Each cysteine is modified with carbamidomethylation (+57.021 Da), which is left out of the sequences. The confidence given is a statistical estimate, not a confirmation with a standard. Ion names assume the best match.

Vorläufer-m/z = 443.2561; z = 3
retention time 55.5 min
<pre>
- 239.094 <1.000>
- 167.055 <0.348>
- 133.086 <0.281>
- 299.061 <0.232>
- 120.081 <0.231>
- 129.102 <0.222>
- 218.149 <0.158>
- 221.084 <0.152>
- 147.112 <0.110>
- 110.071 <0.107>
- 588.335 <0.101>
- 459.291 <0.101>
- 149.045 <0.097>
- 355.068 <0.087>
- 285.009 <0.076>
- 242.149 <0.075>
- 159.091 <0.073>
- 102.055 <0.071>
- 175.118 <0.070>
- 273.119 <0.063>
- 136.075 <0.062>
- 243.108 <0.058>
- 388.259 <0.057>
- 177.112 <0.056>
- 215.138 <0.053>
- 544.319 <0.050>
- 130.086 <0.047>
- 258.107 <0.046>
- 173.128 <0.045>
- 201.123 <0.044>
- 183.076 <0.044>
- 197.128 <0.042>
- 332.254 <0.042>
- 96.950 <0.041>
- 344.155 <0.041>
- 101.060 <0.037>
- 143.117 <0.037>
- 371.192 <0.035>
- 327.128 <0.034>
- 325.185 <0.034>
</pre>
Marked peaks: y1-H2O+ at 129.102, y2+ at 218.149, y1+ at 147.112, y6+ at 588.335, y5+ at 459.291, E immonium at 102.055, b3+ at 273.119, y4+ at 388.259, y1-NH3+ at 130.086, y2-NH3+ at 201.123, b4+ at 344.155, b4-NH3+ at 327.128
Call: TNGAVALLEAGLAK, probability 0.99
Mods: none
Elemental formula: C58H102N16O19
Precursor mass error: -3.2 ppm
Share of listed intensity explained: 23%
Bonds covered: 7 of 13
Order not fixed by the main ion series: T1-G3, V5-L8, G11-L12

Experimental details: Digestion enzyme: trypsin. Fragmentation | HCD.